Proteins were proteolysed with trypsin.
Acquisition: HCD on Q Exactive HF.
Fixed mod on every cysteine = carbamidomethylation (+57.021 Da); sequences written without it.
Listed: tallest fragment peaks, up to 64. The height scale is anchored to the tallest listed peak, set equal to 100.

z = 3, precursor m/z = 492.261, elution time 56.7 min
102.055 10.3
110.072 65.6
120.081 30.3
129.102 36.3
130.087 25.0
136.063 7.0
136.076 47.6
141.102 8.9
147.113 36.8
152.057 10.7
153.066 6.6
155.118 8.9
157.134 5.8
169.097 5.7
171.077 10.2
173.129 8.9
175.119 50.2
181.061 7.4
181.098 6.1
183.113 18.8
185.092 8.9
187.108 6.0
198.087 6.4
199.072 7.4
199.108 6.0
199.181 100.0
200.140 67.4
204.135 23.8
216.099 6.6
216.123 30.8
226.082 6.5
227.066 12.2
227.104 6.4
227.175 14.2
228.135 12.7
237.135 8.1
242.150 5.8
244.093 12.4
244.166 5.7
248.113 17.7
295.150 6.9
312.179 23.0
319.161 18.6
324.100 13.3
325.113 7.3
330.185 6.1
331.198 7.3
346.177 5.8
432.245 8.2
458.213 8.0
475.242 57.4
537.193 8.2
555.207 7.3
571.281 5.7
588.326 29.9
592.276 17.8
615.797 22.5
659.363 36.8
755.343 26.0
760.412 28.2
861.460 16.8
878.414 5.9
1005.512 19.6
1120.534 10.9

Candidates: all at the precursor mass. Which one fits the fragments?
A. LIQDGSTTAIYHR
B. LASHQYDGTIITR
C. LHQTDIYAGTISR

A, sequence LIQDGSTTAIYHR. Matches among the b and y ions: 11 for A, 1 for B and 1 for C.

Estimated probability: 0.99
Peak labels: 175.119 [y1], 312.179 [y2], 475.242 [y3], 588.326 [y4], 659.363 [y5], 330.185 [y5++], 760.412 [y6], 861.460 [y7], 1005.512 [y9], 1120.534 [y10], 227.175 [b2], 295.150 [y2-NH3], 458.213 [y3-NH3], 615.797 [y11-H2O++], 199.181 [a2], 216.099 [int QD-CO], 242.150 [int IQ], 244.093 [int QD], 110.072 [imm. H], 136.076 [imm. Y]
Probably mixed in: NLYCIDGK, 2+, precursor 491.74. Ions: 147.113 [y1], 204.135 [y2], 228.135 [b2], 319.161 [y3], 432.245 [y4], 592.276 [y5], 755.343 [y6]